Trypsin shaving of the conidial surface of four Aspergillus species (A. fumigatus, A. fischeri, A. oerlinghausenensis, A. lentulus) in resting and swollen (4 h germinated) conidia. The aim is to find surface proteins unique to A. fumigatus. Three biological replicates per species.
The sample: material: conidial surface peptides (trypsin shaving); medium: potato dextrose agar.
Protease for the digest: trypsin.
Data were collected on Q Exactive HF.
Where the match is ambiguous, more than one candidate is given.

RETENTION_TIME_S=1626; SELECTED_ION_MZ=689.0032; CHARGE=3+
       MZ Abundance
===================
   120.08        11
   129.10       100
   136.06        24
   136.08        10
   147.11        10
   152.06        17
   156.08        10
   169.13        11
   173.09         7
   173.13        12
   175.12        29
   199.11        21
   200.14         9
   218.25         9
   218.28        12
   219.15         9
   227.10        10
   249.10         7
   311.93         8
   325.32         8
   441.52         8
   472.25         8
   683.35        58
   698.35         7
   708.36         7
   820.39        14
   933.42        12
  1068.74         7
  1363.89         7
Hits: {"KAPEEDTGSPVRDPNPAER": 0.90}
PTMs: none
Elemental formula: C85H137N27O33
Monoisotopic mass: 2063.9872 Da
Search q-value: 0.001
Residues the ladder does not order: K1-A2, P3-E4, E5-D6, T7-D13, P14-N15, P16-E18
Peak assignments: [(175.12, "y(1) +R"), (472.25, "y(4) +PAE"), (683.35, "y(6) +PN"), (698.35, "y(13)^2+"), (820.39, "y(15)^2+ +ED"), (933.42, "y(17)^2+ +PE"), (200.14, "b(2) +KA")]